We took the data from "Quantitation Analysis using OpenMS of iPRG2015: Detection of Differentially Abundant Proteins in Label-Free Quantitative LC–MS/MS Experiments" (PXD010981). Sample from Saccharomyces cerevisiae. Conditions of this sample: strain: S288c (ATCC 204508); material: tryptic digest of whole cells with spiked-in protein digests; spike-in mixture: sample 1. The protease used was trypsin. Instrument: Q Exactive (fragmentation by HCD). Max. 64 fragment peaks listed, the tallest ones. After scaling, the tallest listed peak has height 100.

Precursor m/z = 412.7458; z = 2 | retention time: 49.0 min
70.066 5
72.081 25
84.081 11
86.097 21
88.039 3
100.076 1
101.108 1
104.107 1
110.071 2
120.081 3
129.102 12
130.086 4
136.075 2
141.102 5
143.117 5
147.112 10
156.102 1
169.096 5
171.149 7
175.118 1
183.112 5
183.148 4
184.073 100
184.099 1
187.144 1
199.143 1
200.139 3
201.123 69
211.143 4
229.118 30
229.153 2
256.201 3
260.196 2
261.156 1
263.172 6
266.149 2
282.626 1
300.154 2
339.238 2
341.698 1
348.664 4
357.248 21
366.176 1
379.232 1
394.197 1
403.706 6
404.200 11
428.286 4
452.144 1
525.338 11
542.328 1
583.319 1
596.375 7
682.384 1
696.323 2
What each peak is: 147.112 y1+ +K; 260.196 y2+ +L; 357.248 y3+ +P; 428.286 y4+ +A; 525.338 y5+ +P; 263.172 y5++; 596.375 y6+ +A; 229.118 b2+ +DL; 300.154 b3+ +A; 129.102 y1-H2O+; 130.086 y1-NH3+; 339.238 y3-H2O+; 88.039 a1+; 201.123 a2+; 141.102 internal AP-CO; 169.096 internal AP; 183.148 internal PL-CO; 211.143 internal PL; 266.149 internal PAP; 379.232 internal PAPL; 70.066 P immonium; 84.081 K-NH3 immonium; 86.097 L/I immonium; 101.108 K immonium
Best match: DLAPAPLK - 0.99
Mods: none | Chemical formula: C38H65N9O11 | Theoretical neutral mass: 823.4804 Da | Precursor error: -4.0 ppm | Intensity explained: 55% | Cleavages seen: 6 of 7 | Stretches of unproven order: D1-L2